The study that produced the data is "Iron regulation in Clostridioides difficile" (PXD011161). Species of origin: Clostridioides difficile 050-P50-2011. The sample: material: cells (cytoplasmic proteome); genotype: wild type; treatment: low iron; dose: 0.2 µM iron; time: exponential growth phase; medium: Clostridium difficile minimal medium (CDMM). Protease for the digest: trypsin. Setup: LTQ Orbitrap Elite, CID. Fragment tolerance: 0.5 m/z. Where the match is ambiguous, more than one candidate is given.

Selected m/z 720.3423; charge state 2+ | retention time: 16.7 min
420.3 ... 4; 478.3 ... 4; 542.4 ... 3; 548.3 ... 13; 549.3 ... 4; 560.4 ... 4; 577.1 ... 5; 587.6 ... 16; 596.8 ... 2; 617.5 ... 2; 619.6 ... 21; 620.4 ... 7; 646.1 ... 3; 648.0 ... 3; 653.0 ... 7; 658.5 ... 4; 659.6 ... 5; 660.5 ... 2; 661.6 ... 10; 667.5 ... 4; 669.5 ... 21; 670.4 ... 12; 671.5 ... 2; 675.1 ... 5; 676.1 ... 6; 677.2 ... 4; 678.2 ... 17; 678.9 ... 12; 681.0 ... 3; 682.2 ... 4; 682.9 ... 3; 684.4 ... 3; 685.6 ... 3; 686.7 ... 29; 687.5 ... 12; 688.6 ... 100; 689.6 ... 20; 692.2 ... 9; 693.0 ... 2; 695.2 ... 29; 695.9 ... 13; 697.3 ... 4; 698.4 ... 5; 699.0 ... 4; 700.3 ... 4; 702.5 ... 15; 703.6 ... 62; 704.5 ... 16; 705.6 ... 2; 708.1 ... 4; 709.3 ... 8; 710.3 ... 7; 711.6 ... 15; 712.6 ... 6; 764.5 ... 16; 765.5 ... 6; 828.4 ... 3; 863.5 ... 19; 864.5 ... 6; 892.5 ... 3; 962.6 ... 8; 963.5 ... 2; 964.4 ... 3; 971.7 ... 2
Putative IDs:
1. SDM[Oxidation]QVVTDKGSTR, confident, 99%
Molecular formula: C56H98N18O24S; Calculated monoisotopic mass: 1438.6722 Da; Backbone bonds with an ion: 6 of 12; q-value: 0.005; Neutral mass: 1438.670 Da; Order not fixed by the main ion series: S1-D2, M3-Q4, T7-D8, G10-R13
Interpreted peaks:
619.6  y11^2
863.5  y8
764.5  y7
711.6  precursor-18^2
548.3  y5
962.6  y9
765.5  y7 iso1
420.3  y4
478.3  b4
892.5  b8
963.5  y9 iso1